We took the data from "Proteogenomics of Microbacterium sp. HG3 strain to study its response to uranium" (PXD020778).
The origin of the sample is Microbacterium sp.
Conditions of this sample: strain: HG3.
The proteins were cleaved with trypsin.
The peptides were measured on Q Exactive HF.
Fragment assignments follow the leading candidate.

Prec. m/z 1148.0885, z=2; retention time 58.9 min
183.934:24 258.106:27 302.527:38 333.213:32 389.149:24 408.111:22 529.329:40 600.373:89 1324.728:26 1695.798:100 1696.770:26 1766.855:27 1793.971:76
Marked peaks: 333.213 y3 | 529.329 y5 | 600.373 y6 | 1793.971 y17 | 258.106 b3 | 389.149 b4 | 1695.798 b16 | 1766.855 b17
Best hit: AEGMLPEQDGSRVPLDAPVSVK, 0.90
Modified residues: none; Molecular formula: C98H163N27O34S; Calculated monoisotopic mass: 2294.1576 Da; Precursor mass error: +2.1 ppm; Precursor neutral mass: 2294.162 Da